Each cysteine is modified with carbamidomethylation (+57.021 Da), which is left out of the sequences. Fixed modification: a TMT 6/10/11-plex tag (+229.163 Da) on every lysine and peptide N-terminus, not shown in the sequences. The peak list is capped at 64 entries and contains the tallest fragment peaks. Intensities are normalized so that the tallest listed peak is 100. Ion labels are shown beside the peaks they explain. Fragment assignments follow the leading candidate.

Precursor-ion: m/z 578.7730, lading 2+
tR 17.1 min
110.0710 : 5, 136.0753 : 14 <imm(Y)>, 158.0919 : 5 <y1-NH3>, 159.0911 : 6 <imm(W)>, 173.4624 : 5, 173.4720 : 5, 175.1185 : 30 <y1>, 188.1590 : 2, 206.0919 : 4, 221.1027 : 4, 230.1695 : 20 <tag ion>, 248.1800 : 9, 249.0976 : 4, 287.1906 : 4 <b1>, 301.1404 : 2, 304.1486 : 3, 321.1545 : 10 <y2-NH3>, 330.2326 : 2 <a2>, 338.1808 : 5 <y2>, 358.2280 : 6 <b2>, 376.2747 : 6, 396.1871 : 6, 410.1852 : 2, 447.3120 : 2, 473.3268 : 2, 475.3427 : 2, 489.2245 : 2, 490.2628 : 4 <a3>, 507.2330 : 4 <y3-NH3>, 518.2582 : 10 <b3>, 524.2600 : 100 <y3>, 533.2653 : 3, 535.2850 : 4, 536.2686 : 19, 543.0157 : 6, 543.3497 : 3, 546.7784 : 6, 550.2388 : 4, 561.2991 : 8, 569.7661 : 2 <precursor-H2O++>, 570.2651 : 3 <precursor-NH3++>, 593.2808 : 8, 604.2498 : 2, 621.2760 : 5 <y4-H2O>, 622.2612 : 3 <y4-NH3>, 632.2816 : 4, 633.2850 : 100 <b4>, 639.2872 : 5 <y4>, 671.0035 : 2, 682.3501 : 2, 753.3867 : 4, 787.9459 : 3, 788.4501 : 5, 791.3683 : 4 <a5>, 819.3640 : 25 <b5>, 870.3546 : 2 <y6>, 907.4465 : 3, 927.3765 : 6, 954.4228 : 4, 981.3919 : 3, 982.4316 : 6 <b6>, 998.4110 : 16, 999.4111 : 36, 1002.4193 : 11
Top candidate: GACN[Deamidated]WYR
P(correct): 0.99
PTMs: deamidation on N4 | Formula: C48[13C]4H74N13[15N]O14S | Explained intensity: 62% | Bonds covered: 6 of 6 | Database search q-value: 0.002 | Taxon: Chaetomium thermophilum | Order taken from the database: none

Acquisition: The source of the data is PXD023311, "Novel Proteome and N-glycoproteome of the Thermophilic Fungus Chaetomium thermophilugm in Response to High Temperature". The origin of the sample is Thermochaetoides thermophila. Sample conditions: strain: CGMCC 3.17990; material: mycelium; medium: CCM medium; time: 3 days growth; temperature: 30, 50 and 55 °C mixed in one TMT set; fraction: 2. Proteins were digested with trypsin. Peptides were fragmented with HCD and the spectra were recorded on Q Exactive Plus.